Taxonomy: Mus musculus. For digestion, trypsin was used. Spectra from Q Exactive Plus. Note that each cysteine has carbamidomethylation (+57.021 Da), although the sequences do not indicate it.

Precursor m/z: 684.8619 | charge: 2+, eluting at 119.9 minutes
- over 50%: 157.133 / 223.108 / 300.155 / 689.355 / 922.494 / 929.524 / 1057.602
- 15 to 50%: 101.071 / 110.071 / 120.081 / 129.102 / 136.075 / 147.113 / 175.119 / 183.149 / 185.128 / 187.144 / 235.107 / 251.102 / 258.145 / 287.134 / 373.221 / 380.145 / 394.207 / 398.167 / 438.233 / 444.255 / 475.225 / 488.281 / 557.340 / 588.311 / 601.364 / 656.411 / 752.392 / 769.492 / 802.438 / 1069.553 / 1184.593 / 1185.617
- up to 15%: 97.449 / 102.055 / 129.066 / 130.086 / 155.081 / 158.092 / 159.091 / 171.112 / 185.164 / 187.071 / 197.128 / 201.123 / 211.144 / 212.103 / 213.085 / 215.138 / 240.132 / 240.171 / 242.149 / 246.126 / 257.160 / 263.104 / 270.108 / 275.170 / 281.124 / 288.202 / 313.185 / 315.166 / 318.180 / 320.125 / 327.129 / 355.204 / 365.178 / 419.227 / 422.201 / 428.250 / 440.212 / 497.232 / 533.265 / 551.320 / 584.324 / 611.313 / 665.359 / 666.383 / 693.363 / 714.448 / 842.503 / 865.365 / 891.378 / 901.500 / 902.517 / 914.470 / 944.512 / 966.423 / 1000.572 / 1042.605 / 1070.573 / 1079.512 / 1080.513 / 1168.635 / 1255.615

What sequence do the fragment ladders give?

Precursor at m/z 684.8619 and 2+, hence neutral mass 1367.709 Da.

The y series is read from the C-terminus and starts from water plus a proton (19.018):
y1 147.113: +128.095 = K
y2 275.170: +128.057 = Q
y3 438.233: +163.063 = Y
y4 551.320: +113.087 = L/I
y5 665.359: +114.039 = N
y6 752.392: +87.033 = S
y8 922.494: +170.102 = tentatively A + V, or G + L/I, order unknown
y10 1184.593: +262.099 = tentatively D + F, or M + M, order unknown
Interval from the last y ion to the full peptide (MH+): 184.12 = tentatively A + L/I, order unknown

The b ladder begins at 1.007 (a proton) and is read from the N-terminus:
b2 185.128: +184.121 = tentatively A + L/I, order unknown
b3 300.155: +115.027 = D

Joining the ladders at b 300.155 and y 922.494: 147.07 = F

Together the steps give {184.121}DF{170.102}SNLYQK, with each open stretch written as its mass. Each L may be isoleucine.

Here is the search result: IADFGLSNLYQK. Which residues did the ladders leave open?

184.121 Da is IA, whose residues add up to 184.121.
170.102 Da is GL, whose residues add up to 170.106.
Whole peptide: calculated 1367.709 Da, measured 1367.709.

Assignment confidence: confident
Ions assigned: 101.071 -> Imm-Q; 120.081 -> Imm-F; 129.102 -> y(1)-H2O; 130.086 -> y(1)-NH3; 136.075 -> Imm-Y; 147.113 -> y(1); 157.133 -> a(2); 185.128 -> b(2); 257.160 -> y(2)-H2O; 258.145 -> y(2)-NH3; 275.170 -> y(2); 300.155 -> b(3); 315.166 -> LSN internal; 318.180 -> FGL internal; 320.125 -> DFG internal; 428.250 -> LSNL internal; 438.233 -> y(3); 551.320 -> y(4); 665.359 -> y(5); 752.392 -> y(6); 922.494 -> y(8); 1184.593 -> y(10)